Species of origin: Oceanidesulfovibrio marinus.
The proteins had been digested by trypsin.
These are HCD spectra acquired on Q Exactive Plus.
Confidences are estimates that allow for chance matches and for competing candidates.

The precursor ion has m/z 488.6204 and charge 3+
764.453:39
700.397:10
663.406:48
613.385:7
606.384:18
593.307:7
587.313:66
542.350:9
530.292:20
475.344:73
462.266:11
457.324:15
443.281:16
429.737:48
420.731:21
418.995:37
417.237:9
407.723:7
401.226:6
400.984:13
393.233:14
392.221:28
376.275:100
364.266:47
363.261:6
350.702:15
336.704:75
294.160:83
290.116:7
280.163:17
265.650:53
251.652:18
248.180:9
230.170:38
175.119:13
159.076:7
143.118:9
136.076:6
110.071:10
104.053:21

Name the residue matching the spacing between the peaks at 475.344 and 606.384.
The observed gap, 131.040, agrees with the residue mass of methionine (M), 131.040.

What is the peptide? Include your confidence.
[+229.1629]-YHGITGMVK[+229.1629] - secure, 99%

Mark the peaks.
376.275 (y1) | 294.160 (b3 2+) | 475.344 (y2) | 587.313 (b3) | 265.650 (b2 2+) | 663.406 (y4) | 429.737 (b6 2+) | 764.453 (y5) | 230.170 (tag ion) | 392.221 (b5-H2O 2+) | 420.731 (b6-H2O 2+) | 104.053 (imm. M) | 530.292 (b2) | 606.384 (y3) | 350.702 (b4 2+) | 393.233 (b1) | 700.397 (b4) | 110.071 (imm. H) | 290.116 (TGM internal) | 159.076 (TG internal) | 401.226 (b5 2+) | 136.076 (imm. Y)
Likely co-fragmented peptide: [+229.1629]-NVVAADAMTVSR, 3+, precursor 488.27. Ions: 175.119 (y1) | 443.281 (b2) | 462.266 (y4) | 542.350 (b3) | 593.307 (y5) | 613.385 (b4)